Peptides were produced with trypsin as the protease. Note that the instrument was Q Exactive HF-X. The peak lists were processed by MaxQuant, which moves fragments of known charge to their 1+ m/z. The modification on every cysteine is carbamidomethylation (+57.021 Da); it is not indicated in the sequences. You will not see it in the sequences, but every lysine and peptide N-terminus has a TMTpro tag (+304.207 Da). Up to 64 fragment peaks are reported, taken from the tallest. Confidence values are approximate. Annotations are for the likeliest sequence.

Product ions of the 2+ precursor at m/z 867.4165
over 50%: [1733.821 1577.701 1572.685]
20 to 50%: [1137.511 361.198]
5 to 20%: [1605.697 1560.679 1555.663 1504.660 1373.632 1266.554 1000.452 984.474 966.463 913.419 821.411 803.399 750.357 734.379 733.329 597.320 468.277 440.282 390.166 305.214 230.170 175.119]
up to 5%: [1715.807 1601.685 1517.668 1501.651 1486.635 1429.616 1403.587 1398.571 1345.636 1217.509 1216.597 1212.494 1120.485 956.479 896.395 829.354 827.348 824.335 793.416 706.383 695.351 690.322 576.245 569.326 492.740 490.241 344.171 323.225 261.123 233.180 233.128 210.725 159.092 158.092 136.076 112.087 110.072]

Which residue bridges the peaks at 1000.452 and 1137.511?
For a gap of 137.059, the match is histidine (H), with residue mass 137.059.

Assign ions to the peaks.
175.119 [y1+], 361.198 [y2+], 490.241 [y3+], 750.357 [y5+], 913.419 [y6+], 1000.452 [y7+], 1137.511 [y8+], 1266.554 [y9+], 468.277 [b1+], 597.320 [b2+], 734.379 [b3+], 821.411 [b4+], 984.474 [b5+], 492.740 [b5++], 1373.632 [b8+], 158.092 [y1-NH3+], 344.171 [y2-NH3+], 733.329 [y5-NH3+], 896.395 [y6-NH3+], 1120.485 [y8-NH3+], 803.399 [b4-H2O+], 966.463 [b5-H2O+], 440.282 [a1+], 569.326 [a2+], 706.383 [a3+], 793.416 [a4+], 956.479 [a5+], 1345.636 [a8+], 1733.821 [parent+], 390.166 [int(PYE)], 576.245 [int(PYEW)], 110.072 [immonium H], 112.087 [immonium R-NH3], 136.076 [immonium Y], 159.092 [immonium W], 305.214 [tag ion]

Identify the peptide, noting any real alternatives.
YEHSYPYEWR
ID confidence: high

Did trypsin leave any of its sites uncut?
Missed cleavages: none.

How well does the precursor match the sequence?
Calculation gives m/z 867.4158, hence an error of +0.8 ppm.

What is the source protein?
Isoleucine--tRNA ligase, mitochondrial (IARS2, A0A9F2WAB4), residues 535 to 544.

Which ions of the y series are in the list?
y1, y2, y3, y5, y6, y7, y8 and y9.